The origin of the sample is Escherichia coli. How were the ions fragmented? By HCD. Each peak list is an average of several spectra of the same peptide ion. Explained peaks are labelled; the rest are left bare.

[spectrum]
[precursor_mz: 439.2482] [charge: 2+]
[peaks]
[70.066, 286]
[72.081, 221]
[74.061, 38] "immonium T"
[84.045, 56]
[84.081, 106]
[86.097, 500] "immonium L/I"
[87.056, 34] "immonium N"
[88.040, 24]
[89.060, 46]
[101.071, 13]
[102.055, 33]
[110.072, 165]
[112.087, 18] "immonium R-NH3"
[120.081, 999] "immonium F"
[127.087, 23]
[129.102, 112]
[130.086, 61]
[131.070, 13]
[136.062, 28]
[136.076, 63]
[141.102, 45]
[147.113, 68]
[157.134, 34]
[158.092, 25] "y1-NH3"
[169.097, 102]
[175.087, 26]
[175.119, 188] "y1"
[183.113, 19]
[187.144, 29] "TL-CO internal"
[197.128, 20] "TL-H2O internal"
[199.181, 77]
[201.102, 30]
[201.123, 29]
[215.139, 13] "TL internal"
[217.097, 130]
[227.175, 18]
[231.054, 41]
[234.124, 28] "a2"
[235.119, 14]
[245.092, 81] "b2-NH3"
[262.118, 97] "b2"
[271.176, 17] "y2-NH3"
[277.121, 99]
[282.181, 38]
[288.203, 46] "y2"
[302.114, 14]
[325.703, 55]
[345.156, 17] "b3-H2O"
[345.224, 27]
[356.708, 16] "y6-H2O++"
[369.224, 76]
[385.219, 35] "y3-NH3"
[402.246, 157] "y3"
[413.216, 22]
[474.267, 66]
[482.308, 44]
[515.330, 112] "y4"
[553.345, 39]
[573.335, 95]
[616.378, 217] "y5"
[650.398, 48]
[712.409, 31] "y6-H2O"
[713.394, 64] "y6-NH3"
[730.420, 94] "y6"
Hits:
* FNTLNLR, 99%
Intensity explained: 53% | Cleavages seen: 6 of 6 | Taxon: Escherichia coli